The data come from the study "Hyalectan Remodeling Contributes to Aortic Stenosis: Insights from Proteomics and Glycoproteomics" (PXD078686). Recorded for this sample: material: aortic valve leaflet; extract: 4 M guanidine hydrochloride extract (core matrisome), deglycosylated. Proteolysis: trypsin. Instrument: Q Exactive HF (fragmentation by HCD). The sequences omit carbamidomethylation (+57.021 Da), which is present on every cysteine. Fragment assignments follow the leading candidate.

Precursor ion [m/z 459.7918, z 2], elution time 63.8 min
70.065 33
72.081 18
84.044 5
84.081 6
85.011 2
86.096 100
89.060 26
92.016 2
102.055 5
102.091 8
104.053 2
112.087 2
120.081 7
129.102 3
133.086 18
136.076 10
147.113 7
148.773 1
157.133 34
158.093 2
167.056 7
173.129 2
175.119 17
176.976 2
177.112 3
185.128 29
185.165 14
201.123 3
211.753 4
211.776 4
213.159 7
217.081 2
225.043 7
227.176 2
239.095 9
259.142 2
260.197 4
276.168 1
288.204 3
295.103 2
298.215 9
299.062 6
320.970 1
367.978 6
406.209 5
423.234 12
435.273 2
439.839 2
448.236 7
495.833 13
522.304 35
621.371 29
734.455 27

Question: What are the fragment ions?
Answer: y1 175.119 | y2 276.168 | y3 423.234 | y4 522.304 | y5 621.371 | y6 734.455 | b2 185.128 | b3 298.215 | y1-NH3 158.093 | y2-NH3 259.142 | y3-NH3 406.209 | a2 157.133 | internal LV-CO 185.165 | internal LV 213.159 | internal LL 227.176 | immonium V 72.081 | immonium L/I 86.096 | immonium R-NH3 112.087 | immonium F 120.081

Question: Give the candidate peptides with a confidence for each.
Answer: ALLVVFTR
Reliability: 99%